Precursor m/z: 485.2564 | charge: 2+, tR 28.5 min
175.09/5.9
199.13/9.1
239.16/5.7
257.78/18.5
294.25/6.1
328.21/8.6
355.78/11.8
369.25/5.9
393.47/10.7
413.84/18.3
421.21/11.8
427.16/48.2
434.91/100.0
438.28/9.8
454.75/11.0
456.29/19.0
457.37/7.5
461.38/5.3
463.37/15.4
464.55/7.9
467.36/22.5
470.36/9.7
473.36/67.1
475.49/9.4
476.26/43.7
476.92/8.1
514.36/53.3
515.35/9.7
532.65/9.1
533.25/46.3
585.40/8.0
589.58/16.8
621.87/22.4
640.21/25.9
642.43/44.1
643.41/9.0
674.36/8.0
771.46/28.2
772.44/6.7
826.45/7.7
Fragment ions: {"434.91": "y(8)^2+", "514.36": "y(4)", "642.43": "y(6)", "476.26": "precursor-H2O^2+", "771.46": "y(7)", "456.29": "b(5)", "257.78": "y(4)^2+", "438.28": "b(5)-H2O", "515.35": "y(4) M+1", "199.13": "b(2)", "643.41": "y(6) M+1", "328.21": "b(3)", "585.40": "y(5)", "457.37": "b(5) M+1", "772.44": "y(7) M+1", "175.09": "y(1)"}
Possible identities: {"TPEGAPLER": "99%"}
Elemental formula: C41H68N12O15
Calculated monoisotopic mass: 968.4927 Da
Matched intensity: 48%
Observed mass: 968.498 Da
Order taken from the database: P6-E8

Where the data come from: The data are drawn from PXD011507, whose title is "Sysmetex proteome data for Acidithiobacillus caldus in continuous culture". The sample under study is from Acidithiobacillus caldus. Sample details: strain: DSM 8584; genome: GCF_000175575.2; setting: axenic continuous culture, 38 °C; medium: Mackintosh basal salt medium with 5 mM potassium tetrathionate, pH 2.0. Digestion of the proteins employed trypsin. MS2 spectra: CID, acquired on LTQ Orbitrap Elite. Expect fragment mass errors of up to 0.5 m/z.